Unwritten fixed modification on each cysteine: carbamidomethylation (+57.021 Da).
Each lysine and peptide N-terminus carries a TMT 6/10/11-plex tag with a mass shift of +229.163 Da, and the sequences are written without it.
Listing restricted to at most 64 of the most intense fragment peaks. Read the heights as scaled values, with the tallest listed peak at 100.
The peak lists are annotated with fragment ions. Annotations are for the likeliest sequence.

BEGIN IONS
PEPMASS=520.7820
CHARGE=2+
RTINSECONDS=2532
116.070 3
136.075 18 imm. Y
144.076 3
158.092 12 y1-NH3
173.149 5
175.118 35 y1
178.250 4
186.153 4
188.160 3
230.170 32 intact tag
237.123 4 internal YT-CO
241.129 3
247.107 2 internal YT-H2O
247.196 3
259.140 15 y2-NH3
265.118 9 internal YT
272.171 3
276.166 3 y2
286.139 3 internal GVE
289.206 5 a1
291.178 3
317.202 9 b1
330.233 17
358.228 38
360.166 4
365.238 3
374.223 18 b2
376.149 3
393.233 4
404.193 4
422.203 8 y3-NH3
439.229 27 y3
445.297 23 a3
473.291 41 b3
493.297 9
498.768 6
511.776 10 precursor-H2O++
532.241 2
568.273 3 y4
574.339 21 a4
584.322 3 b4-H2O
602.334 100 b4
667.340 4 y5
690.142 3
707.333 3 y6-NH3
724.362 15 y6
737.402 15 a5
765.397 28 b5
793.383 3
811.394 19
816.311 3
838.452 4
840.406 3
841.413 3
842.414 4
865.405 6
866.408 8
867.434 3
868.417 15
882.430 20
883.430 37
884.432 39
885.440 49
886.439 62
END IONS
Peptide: SGVEYTR 99%
Chemical formula: C42[13C]4H74N11[15N]O15
Precursor error: -0.6 ppm
Precursor neutral mass: 1039.549 Da

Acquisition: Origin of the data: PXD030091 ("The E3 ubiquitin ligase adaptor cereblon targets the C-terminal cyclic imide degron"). Organisms in this study: Homo sapiens and Bos taurus. The protease used was trypsin. The measurements used Orbitrap Fusion Lumos as the mass spectrometer and HCD for fragmentation.